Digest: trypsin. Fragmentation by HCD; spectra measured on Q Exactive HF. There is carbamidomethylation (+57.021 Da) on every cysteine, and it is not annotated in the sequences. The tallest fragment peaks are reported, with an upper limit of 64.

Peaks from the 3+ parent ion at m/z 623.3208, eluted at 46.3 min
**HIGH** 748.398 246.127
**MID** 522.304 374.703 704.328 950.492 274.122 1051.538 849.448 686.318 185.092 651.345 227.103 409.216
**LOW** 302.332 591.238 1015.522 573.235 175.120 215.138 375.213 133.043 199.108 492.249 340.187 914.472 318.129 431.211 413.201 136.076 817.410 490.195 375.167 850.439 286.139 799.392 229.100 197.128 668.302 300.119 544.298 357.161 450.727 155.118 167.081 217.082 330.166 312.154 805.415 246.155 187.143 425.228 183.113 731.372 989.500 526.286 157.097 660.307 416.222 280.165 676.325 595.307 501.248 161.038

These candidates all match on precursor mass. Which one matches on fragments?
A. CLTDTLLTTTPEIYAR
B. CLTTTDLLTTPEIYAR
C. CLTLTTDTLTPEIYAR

Answer: A

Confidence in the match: near certain
Matched peaks:
  748.398 y6
  246.127 a2
  522.304 y4
  374.703 y6++
  704.328 b6
  950.492 y8
  274.122 b2
  1051.538 y9
  849.448 y7
  686.318 b6-H2O
  651.345 y5
  227.103 internal PE
  409.216 y3
  591.238 b5
  573.235 b5-H2O
  175.120 y1
  215.138 internal LT
  133.043 a1
  199.108 internal TP
  340.187 internal PEI
  318.129 internal TDT
  431.211 internal LTDT
  136.076 imm. Y
  817.410 b7
  490.195 b4
  375.167 b3
  799.392 b7-H2O
  197.128 internal LT-H2O
  300.119 internal TDT-H2O
  357.161 b3-H2O
  217.082 internal TD
  330.166 internal LTD
  312.154 internal LTD-H2O
  246.155 y2
  187.143 internal LT-CO
  425.228 y7++
  731.372 y6-NH3
  416.222 y7-H2O++